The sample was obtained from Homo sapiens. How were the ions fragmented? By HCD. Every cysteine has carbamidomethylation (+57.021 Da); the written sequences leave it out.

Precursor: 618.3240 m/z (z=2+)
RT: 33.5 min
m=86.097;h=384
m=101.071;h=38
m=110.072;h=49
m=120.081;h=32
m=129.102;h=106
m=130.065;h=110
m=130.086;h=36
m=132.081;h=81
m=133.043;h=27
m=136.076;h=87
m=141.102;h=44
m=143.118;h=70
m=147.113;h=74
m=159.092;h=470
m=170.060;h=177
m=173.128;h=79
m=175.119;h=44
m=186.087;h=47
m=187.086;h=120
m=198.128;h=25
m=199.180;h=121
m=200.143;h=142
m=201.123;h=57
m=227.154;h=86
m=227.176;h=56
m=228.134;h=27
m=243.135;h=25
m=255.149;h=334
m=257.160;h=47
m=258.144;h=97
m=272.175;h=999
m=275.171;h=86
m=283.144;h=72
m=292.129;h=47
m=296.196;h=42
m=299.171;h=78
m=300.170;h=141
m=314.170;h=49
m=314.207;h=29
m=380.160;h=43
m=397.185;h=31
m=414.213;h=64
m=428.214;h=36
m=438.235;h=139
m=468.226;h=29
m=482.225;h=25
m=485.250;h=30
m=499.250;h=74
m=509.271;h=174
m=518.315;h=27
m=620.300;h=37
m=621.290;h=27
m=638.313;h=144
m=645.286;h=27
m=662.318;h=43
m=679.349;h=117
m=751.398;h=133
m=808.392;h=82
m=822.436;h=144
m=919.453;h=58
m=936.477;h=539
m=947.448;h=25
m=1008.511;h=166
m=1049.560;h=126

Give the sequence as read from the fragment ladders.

The precursor's neutral mass is 1234.633 Da, given m/z 618.3240 and charge 2+.

y ladder, starting at 19.018 for water plus a proton, read from the C-terminus:
y1 147.113: +128.095 = K
y2 275.171: +128.058 = Q
y3 438.235: +163.064 = Y
y4 509.271: +71.036 = A
y5 638.313: +129.042 = E
y6 751.398: +113.085 = L/I
y7 822.436: +71.038 = A
y8 936.477: +114.041 = N
y9 1049.560: +113.083 = L/I
Beyond the last y ion, up to the whole peptide (MH+): 186.08 = W

b series, reading in from the N-terminus, initial value a proton (1.007):
b2 300.170: +299.163 = perhaps L/I + W (order unknown)
b3 414.213: +114.043 = N
b4 485.250: +71.037 = A

This spectrum was matched to WINALEAYQK, which has a computed mass of 1234.635 Da. The mass differences alone cannot distinguish L from I.

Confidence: 99%
Labelled peaks:
147.113,y1 +K
275.171,y2 +Q
438.235,y3 +Y
509.271,y4 +A
638.313,y5 +E
751.398,y6 +L
822.436,y7 +A
936.477,y8 +N
1049.560,y9 +I
300.170,b2 +WI
414.213,b3 +N
485.250,b4 +A
129.102,y1-18
130.086,y1-17
257.160,y2-18
258.144,y2-17
620.300,y5-18
621.290,y5-17
919.453,y8-17
397.185,b3-17
468.226,b4-17
272.175,a2
186.087,internal-NA
228.134,internal-IN
243.135,internal-LE
292.129,internal-YQ
299.171,internal-INA
314.170,internal-ALE
428.214,internal-NALE
86.097,imm L/I
101.071,imm Q
136.076,imm Y
159.092,imm W